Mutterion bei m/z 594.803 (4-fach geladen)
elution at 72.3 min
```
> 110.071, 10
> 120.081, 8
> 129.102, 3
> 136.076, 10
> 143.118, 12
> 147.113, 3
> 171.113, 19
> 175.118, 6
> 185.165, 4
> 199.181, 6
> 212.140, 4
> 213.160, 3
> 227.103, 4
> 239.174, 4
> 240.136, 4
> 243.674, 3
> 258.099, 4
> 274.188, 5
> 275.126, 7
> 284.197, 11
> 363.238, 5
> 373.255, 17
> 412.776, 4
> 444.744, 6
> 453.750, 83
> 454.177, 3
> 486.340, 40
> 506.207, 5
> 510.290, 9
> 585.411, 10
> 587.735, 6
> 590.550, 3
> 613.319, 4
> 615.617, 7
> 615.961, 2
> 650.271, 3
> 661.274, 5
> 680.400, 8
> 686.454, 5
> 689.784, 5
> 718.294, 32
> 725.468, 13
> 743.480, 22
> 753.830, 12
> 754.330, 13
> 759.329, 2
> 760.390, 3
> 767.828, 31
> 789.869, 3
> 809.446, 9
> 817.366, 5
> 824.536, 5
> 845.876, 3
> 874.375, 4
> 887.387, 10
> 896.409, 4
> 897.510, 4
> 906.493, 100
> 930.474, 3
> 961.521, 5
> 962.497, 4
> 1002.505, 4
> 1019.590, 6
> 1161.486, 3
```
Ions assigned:
y1 +R	175.118
y2 +V	274.188
y3 +V	373.255
y4 +L	486.340
y4++	243.674
y5 +V	585.411
y6 +T	686.454
y7 +G	743.480
b2 +HH	275.126
b8++	506.207
b9++ +Y	587.735
b10++ +F	661.274
b11++ +G	689.784
b12++ +G	718.294
b13++ +V	767.828
b14++ +V	817.366
b15++ +G	845.876
b16++ +T	896.409
y7-H2O	725.468
y7-H2O++	363.238
y8-H2O	824.536
y8-H2O++	412.776
b16-H2O++	887.387
precursor-NH3++++	590.550
internal VL-CO	185.165
internal VL	213.160
imm H	110.071
imm F	120.081
imm Y	136.076
Assignment: HHSDFYSHYFGGVVGTVLVVR (prob. 99%)
Calculated monoisotopic mass: 2375.1811 Da
Intensity explained: 43%
Cleavages seen: 14 of 20
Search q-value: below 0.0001
Protein match: Amine oxidase [copper-containing] 3 (Aoc3, O70423)
Residues: 443-463
Species: Mus musculus
Neutral mass: 2375.183 Da
Probable co-eluting peptide: GIIPETATLFK (2+), giving y1 147.113, b2 171.113, b3 284.197, b5 510.290, y6 680.400, y7 809.446, y8 906.493

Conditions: Taxon: Mus musculus. Recorded for this sample: material: primary myoblasts; genotype: floxed control (Tnf flox); time: 2 days differentiation; extract: cytoplasmic protein fraction. Protease: trypsin. Acquisition details: instrument Orbitrap Exploris 480, fragmentation HCD.